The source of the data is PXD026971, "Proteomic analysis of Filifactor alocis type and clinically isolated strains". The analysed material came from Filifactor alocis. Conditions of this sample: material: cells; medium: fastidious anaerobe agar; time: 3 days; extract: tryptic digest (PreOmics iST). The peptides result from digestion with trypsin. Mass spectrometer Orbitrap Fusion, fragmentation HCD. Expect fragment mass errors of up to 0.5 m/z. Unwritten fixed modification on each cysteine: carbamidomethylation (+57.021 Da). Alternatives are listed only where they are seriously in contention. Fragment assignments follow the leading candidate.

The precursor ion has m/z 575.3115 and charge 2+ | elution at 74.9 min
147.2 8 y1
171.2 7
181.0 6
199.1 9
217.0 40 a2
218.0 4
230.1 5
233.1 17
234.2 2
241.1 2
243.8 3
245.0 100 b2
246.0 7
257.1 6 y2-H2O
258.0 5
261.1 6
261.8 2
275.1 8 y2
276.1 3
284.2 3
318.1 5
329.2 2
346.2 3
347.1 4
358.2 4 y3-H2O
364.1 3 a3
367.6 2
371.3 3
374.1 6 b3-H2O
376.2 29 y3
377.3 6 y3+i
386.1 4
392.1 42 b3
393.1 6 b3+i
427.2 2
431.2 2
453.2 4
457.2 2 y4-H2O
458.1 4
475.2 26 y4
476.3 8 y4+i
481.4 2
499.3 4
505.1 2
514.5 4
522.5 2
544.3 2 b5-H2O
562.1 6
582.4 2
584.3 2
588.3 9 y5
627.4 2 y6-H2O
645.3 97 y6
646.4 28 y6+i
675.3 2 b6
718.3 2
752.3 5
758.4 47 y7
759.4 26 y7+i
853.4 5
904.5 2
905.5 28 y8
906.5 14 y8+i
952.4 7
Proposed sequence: DEFLGIVTQK (confident)
Elemental formula: C52H84N12O17
Theoretical neutral mass: 1148.6077 Da
Explained intensity: 77%
Cleavages seen: 8 of 9
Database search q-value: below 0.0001
From protein: CBS domain protein (HMPREF0389_00578, D6GSM0)
Residues: 115-124
Organism: Filifactor alocis
Precursor neutral mass: 1148.608 Da
Order not fixed by the main ion series: D1-E2